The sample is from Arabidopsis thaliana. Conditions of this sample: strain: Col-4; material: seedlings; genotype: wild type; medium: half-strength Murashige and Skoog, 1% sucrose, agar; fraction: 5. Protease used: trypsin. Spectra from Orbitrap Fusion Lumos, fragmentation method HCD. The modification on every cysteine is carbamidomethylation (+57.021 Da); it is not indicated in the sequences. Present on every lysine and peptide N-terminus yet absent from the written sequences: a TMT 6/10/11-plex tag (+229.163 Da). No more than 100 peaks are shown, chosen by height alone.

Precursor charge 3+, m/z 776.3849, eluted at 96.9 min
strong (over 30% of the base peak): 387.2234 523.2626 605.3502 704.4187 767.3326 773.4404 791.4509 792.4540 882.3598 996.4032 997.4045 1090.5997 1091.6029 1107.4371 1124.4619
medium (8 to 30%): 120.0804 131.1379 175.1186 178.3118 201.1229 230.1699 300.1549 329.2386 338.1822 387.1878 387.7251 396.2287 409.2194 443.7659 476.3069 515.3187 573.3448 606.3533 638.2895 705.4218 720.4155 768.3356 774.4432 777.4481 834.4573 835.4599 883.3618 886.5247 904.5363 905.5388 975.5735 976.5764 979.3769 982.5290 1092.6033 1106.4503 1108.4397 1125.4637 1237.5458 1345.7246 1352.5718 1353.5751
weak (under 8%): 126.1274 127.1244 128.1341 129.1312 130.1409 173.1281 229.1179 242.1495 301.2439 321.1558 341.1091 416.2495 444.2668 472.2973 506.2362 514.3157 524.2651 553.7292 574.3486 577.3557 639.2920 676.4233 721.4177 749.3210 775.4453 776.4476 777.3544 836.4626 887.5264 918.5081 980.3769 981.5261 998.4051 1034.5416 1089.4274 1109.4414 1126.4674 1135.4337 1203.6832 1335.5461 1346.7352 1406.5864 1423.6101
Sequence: VFEVSLADLQNDEDNAYR
Chance of being right: 0.99
Modifications: only the fixed ones
Molecular formula: C98[13C]4H156N25[15N]O36
Mass error: +2.1 ppm
Matched intensity: 83%
Bond coverage: 17 of 17
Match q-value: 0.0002
Source protein: Small ribosomal subunit protein eS1y (RPS3AB, Q42262)
Position in protein: 65-82
Taxon: Arabidopsis thaliana
Observed mass: 2326.133 Da
Fragment matches: 120.0804 is immonium F | 126.1274 is reporter ion | 127.1244 is reporter ion | 128.1341 is reporter ion | 129.1312 is reporter ion | 130.1409 is reporter ion | 131.1379 is reporter ion | 173.1281 is internal SL-CO | 175.1186 is y1+ | 201.1229 is internal SL | 229.1179 is internal EV | 230.1699 is cleaved tag | 242.1495 is internal LQ | 300.1549 is internal LAD | 301.2439 is a1+ | 321.1558 is y2-NH3+ | 329.2386 is b1+ | 338.1822 is y2+ | 387.1878 is internal SLAD | 409.2194 is y3+ | 476.3069 is b2+ | 506.2362 is y4-NH3+ | 523.2626 is y4+ | 524.2651 is y4+ 13C | 553.7292 is y9-H2O++ | 577.3557 is a3+ | 605.3502 is b3+ | 606.3533 is b3+ 13C | 638.2895 is y5+ | 639.2920 is y5+ 13C | 676.4233 is a4+ | 704.4187 is b4+ | 705.4218 is b4+ 13C | 749.3210 is y6-H2O+ | 767.3326 is y6+ | 768.3356 is y6+ 13C | 773.4404 is b5-H2O+ | 774.4432 is b5-H2O+ 13C | 775.4453 is b5-H2O+ 13C2 | 791.4509 is b5+ | 792.4540 is b5+ 13C | 882.3598 is y7+ | 883.3618 is y7+ 13C | 886.5247 is b6-H2O+ | 887.5264 is b6-H2O+ 13C | 904.5363 is b6+ | 905.5388 is b6+ 13C | 975.5735 is b7+ | 976.5764 is b7+ 13C | 979.3769 is y8-NH3+ | 980.3769 is y8-NH3+ 13C | 996.4032 is y8+ | 997.4045 is y8+ 13C | 998.4051 is y8+ 13C2 | 1090.5997 is b8+ | 1091.6029 is b8+ 13C | 1092.6033 is b8+ 13C2 | 1106.4503 is y9-H2O+ | 1107.4371 is y9-NH3+ | 1108.4397 is y9-NH3+ 13C | 1109.4414 is y9-NH3+ 13C2 | 1124.4619 is y9+ | 1125.4637 is y9+ 13C | 1126.4674 is y9+ 13C2 | 1203.6832 is b9+ | 1237.5458 is y10+ | 1335.5461 is y11-NH3+ | 1352.5718 is y11+ | 1353.5751 is y11+ 13C | 1406.5864 is y12-NH3+ | 1423.6101 is y12+
Probably mixed in: EITFNFPTIDKLDGQE [z=3] - 472.2973 is b2+ | 573.3448 is b3+ | 720.4155 is b4+ | 834.4573 is b5+ | 918.5081 is y6+ | 981.5261 is b6+